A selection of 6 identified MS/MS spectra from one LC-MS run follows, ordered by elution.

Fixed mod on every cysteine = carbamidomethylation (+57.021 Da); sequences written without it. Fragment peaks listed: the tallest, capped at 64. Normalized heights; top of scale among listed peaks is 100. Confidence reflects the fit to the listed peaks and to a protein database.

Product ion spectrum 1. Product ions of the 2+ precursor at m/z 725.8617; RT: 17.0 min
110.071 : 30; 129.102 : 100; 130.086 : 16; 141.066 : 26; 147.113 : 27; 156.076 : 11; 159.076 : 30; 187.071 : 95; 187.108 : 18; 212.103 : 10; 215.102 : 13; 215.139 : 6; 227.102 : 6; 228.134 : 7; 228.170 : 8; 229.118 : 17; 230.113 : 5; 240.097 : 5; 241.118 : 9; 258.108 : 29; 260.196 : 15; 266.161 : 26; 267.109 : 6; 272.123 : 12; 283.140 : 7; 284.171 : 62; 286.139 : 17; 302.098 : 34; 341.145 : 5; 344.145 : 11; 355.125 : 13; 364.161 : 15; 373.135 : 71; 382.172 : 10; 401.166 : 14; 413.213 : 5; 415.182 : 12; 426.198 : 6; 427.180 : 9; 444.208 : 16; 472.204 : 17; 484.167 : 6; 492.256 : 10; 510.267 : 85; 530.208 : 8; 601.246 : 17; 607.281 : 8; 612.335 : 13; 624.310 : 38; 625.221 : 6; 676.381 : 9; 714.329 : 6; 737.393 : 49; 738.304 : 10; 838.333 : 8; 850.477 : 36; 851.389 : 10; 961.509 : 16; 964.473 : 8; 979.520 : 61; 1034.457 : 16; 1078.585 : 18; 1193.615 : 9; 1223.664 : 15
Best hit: ADADVEILNPEHK, 99%
Cleavages seen: 11 of 12
Taxon: Acetivibrio thermocellus
Measured neutral mass: 1449.709 Da
Residues whose order the peaks leave open: A1-D2
Marked peaks:
y1 +K 147.113
y2 +H 284.171
y3 +E 413.213
y4 +P 510.267
y5 +N 624.310
y6 +L 737.393
y7 +I 850.477
y8 +E 979.520
y9 +V 1078.585
y10 +D 1193.615
b2 +AD 187.071
b3 +A 258.108
b4 +D 373.135
b5 +V 472.204
b6 +E 601.246
b7 +I 714.329
y1-18 129.102
y1-17 130.086
y2-18 266.161
y4-18 492.256
y5-17 607.281
y8-18 961.509
b3-18 240.097
b4-18 355.125
a2 159.076
a3 230.113
a5 444.208
internal DV-28 187.108
internal NP 212.103
internal DV 215.102
internal PE 227.102
internal LN 228.134
internal VE 229.118
internal EH 267.109
internal ADV 286.139
internal DAD 302.098
internal NPE 341.145
internal DVE 344.145
internal PEH 364.161
internal DADV 401.166
internal ADVE 415.182
Imm-H 110.071

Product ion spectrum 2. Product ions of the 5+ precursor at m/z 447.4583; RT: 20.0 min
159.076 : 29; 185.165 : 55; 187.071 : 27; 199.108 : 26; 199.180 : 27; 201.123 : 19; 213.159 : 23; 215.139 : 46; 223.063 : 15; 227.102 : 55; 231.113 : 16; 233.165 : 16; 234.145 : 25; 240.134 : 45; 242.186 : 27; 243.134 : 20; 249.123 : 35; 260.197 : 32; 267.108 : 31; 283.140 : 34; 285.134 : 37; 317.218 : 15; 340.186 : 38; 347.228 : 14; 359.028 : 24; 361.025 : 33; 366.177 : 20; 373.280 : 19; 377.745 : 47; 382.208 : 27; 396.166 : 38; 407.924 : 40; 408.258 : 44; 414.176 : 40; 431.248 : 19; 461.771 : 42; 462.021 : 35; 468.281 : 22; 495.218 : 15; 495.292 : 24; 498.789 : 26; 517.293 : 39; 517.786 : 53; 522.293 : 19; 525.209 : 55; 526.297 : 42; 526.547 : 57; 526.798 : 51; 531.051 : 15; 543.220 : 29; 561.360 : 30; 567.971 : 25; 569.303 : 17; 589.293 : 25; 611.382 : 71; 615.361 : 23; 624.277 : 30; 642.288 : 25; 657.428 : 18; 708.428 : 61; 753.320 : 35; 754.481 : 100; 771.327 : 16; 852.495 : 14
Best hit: IEFHEVEKPELKPGQVLIK, 90%
Cleavages seen: 7 of 18
Taxon: Acetivibrio thermocellus
Measured neutral mass: 2232.255 Da
Residues whose order the peaks leave open: I1-E2, H4-K8, P9-K12, G14-V16, I18-K19
Marked peaks:
y2 +IK 260.197
y3 +L 373.280
y6 +GQV 657.428
y7 +P 754.481
y7^2 377.745
y11^2 611.382
y11^3 407.924
y16^3 615.361
b2 +IE 243.134
y2-18 242.186
a2 215.139
internal PGQ 283.140
internal PEL 340.186
internal HEV 366.177
internal PGQV 382.208
internal EFH-18 396.166
internal EFH 414.176
internal KPEL 468.281
internal HEVE 495.218
internal PGQVL 495.292
internal EFHE 543.220
y11^3 13C 408.258

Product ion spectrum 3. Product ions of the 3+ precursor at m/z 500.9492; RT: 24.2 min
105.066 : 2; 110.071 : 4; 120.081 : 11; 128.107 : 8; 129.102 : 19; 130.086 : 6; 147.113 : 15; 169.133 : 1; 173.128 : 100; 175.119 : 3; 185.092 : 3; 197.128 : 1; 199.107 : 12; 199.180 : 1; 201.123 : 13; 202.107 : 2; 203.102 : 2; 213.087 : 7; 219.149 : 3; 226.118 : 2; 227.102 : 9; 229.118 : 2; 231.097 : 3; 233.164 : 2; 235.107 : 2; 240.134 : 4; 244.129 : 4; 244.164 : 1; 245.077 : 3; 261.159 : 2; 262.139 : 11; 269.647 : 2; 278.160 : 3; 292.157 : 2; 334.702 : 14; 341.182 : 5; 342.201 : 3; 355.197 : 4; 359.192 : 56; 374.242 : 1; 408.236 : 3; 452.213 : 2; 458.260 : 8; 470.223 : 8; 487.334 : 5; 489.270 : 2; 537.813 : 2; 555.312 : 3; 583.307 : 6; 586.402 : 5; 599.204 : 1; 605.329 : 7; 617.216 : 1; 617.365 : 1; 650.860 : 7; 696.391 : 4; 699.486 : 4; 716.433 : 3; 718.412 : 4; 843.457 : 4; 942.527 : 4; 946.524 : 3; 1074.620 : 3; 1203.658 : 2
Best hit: SIPEKDILFVPDK, 99%
Cleavages seen: 10 of 12
Taxon: Acetivibrio thermocellus
Measured neutral mass: 1499.826 Da
Residues whose order the peaks leave open: S1-I2, D6-I7
Marked peaks:
y1 +K 147.113
y2 +D 262.139
y3 +P 359.192
y4 +V 458.260
y5 +F 605.329
y6 +L 718.412
y8 +DI 946.524
y9 +K 1074.620
y9^2 537.813
y10 +E 1203.658
y11^2 +P 650.860
b2 +SI 201.123
b5 +PEK 555.312
b5^2 278.160
y1-18 129.102
y1-17 130.086
y2-18 244.129
y3-18 341.182
b5-17^2 269.647
a2 173.128
internal VP-28 169.133
internal PD-28 185.092
internal VP 197.128
internal PE-28 199.107
internal PD 213.087
internal PE 227.102
internal DI 229.118
internal LF-28 233.164
internal LF 261.159
internal DIL 342.201
internal PEK 355.197
internal ILF 374.242
internal PEKD 470.223
internal DILF 489.270
internal PEKDI 583.307
internal PEKDIL 696.391
Imm-F 120.081

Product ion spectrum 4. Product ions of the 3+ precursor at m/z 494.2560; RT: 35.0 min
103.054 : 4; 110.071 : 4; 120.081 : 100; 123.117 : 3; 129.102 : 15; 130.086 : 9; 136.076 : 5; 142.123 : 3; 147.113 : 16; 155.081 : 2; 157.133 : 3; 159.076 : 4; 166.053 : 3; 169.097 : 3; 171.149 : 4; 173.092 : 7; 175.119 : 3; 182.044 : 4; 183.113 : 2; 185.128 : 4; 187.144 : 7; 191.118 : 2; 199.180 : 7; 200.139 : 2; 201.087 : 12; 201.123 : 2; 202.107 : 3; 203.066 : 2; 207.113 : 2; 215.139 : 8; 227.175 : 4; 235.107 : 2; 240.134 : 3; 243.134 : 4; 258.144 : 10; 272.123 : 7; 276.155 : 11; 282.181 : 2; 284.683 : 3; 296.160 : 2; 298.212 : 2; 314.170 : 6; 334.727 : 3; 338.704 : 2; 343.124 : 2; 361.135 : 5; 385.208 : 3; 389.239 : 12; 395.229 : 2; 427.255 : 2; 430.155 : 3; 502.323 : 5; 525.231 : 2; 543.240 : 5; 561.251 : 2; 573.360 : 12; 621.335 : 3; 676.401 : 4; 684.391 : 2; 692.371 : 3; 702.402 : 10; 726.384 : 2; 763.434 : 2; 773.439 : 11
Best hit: ITGSDSFAEALLEK, 99%
Cleavages seen: 9 of 13
Taxon: Acetivibrio thermocellus
Measured neutral mass: 1479.746 Da
Residues whose order the peaks leave open: I1-T2, G3-S6
Marked peaks:
y1 +K 147.113
y2 +E 276.155
y3 +L 389.239
y4 +L 502.323
y5 +A 573.360
y6 +E 702.402
y7 +A 773.439
b2 +IT 215.139
b6 561.251
y1-18 129.102
y1-17 130.086
y2-18 258.144
y6-18 684.391
b6-18 543.240
a2 187.144
internal AL-28 157.133
internal TG 159.076
internal AE-28 173.092
internal AL 185.128
internal LL-28 199.180
internal AE 201.087
internal SD 203.066
internal SF-28 207.113
internal LL 227.175
internal SF 235.107
internal LE 243.134
internal AEA 272.123
internal EAL-18 296.160
internal ALL 298.212
internal EAL 314.170
internal TGSD 361.135
internal AEAL 385.208
internal EALL 427.255
Imm-F 120.081

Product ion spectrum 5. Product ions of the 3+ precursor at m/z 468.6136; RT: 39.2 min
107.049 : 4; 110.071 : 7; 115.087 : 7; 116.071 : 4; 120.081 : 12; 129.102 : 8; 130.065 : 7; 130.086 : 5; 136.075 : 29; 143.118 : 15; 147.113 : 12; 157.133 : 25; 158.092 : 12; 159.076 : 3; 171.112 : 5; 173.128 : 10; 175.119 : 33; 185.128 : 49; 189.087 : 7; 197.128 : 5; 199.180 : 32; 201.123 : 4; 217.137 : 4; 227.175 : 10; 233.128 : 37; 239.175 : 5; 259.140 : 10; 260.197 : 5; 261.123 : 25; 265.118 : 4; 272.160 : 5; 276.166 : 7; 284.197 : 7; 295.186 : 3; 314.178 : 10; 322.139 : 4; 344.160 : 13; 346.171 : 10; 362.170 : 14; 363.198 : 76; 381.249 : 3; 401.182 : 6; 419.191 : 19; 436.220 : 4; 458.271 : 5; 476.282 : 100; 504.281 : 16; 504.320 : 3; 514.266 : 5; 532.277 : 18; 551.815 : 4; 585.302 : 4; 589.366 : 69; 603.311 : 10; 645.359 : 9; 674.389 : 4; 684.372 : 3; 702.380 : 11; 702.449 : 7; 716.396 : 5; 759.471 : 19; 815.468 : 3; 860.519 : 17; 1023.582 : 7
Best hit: IAVPYTGIILSTR, 99%
Cleavages seen: 11 of 12
Taxon: Acetivibrio thermocellus
Measured neutral mass: 1402.819 Da
Residues whose order the peaks leave open: I1-A2
Marked peaks:
y1 +R 175.119
y2 +T 276.166
y3 +S 363.198
y4 +L 476.282
y5 +I 589.366
y5^2 295.186
y6 +I 702.449
y7 +G 759.471
y8 +T 860.519
y9 +Y 1023.582
b2 +IA 185.128
b3 +V 284.197
b4 +P 381.249
b6 +YT 645.359
b7 +G 702.380
b8 +I 815.468
y1-17 158.092
y2-17 259.140
y3-17 346.171
y4-18 458.271
y10-18^2 551.815
b7-18 684.372
a2 157.133
a7 674.389
internal AV-28 143.118
internal TG 159.076
internal AV 171.112
internal LS-28 173.128
internal ST 189.087
internal VP 197.128
internal II-28 199.180
internal LS 201.123
internal II 227.175
internal PY-28 233.128
internal PY 261.123
internal YT 265.118
internal TGI 272.160
internal YTG 322.139
internal PYT-18 344.160
internal PYT 362.170
internal PYTG 419.191
internal PYTGI 532.277
Imm-Y 136.075

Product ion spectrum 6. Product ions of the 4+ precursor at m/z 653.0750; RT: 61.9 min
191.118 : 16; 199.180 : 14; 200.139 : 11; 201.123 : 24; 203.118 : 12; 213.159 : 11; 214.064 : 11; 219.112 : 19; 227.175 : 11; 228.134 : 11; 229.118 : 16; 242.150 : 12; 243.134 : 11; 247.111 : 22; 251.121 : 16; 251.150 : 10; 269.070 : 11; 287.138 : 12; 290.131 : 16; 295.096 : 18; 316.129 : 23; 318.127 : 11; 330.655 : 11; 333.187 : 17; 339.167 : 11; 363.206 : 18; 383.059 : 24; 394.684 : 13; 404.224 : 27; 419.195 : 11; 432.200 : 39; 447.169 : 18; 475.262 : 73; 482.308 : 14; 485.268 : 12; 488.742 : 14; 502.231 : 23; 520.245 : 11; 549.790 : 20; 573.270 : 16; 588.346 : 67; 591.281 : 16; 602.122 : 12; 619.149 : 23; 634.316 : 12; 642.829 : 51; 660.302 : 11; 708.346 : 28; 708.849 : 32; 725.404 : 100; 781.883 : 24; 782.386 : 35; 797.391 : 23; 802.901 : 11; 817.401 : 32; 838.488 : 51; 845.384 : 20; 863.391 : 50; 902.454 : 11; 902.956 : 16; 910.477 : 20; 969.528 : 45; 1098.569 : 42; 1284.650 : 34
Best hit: VM(ox)TATASQGLAFMWEMLHIAAASR, 99%
Cleavages seen: 18 of 23
Taxon: Coprothermobacter proteolyticus
Measured neutral mass: 2608.271 Da
Residues whose order the peaks leave open: V1-M2, T3-A4, S7-Q8, A22-R24
Marked peaks:
y3 +ASR 333.187
y4 +A 404.224
y5 +A 475.262
y6 +I 588.346
y7 +H 725.404
y7^2 363.206
y8 +L 838.488
y9 +M 969.528
y9^2 485.268
y10 +E 1098.569
y10^2 549.790
y11 +W 1284.650
y11^2 642.829
y12^2 +M 708.346
y13^2 +F 781.883
y14^2 +A 817.401
y16^2 +GL 902.454
b2 +VM(ox) 247.111
b4 +TA 419.195
b5 +T 520.245
b6 +A 591.281
b9 +SQG 863.391
y11-17^2 634.316
b5-18 502.231
b6-18 573.270
b7-18 660.302
b9-18 845.384
internal AF-28 191.118
internal AF 219.112
internal GLA 242.150
internal LH 251.150
internal MW-28 290.131
internal WE 316.129
internal MW 318.127
internal MWE 447.169
y12^2 13C 708.849
y13^2 13C 782.386
y16^2 13C 902.956

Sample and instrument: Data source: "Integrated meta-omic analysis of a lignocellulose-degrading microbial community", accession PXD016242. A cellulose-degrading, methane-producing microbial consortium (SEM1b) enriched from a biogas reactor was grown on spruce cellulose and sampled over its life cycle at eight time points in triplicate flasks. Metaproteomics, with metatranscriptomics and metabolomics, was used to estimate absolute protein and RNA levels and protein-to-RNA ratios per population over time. Recorded for this sample: organism: SEM1b microbial consortium (Ruminiclostridium thermocellum, Coprothermobacter proteolyticus, Methanothermobacter thermautotrophicus and others); material: cells from culture; medium: spruce cellulose medium; time: 13 h. Peptides were produced with trypsin as the protease. Instrument used: Q Exactive. Fragmentation used: HCD.